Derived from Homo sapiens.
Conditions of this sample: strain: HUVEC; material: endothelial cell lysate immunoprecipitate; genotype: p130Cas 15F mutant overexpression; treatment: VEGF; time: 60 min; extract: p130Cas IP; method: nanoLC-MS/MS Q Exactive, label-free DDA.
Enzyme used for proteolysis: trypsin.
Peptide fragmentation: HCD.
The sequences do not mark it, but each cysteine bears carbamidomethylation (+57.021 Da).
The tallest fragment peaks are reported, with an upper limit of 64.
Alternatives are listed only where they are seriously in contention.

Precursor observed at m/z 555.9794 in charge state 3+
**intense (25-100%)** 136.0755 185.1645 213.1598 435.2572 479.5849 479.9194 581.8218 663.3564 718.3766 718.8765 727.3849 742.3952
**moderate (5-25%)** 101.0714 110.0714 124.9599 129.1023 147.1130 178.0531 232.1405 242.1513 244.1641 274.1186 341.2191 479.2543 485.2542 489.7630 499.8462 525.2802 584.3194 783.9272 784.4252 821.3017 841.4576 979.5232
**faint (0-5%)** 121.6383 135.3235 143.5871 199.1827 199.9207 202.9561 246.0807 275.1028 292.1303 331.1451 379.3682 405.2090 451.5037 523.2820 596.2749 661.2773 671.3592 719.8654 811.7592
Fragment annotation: imm Q 101.0714 | imm H 110.0714 | imm Y 136.0755 | a2 185.1645 | b2 213.1598 | y2 232.1405 | internal-IQ 242.1513 | internal-QY 292.1303 | b3 341.2191 | y9++ 489.7630 | y10++ 525.2802 | y11++ 581.8218 | y5 584.3194 | y12++ 663.3564 | y6 671.3592 | y13-H2O++ 718.3766 | y13-NH3++ 718.8765 | y13++ 727.3849 | y7 742.3952 | y14++ 783.9272 | y14++ 13C 784.4252 | y8 841.4576
Sequence: VIQYLAHVASSHKGR (99%)
Chemical formula: C74H120N24O20
Calculated mass: 1664.9111 Da
Backbone bonds with an ion: 11 of 14
From protein: Myosin-10 (MYH10, P35580)
Organism: Homo sapiens
Precursor neutral mass: 1664.916 Da
Order not fixed by the main ion series: S11-K13, G14-R15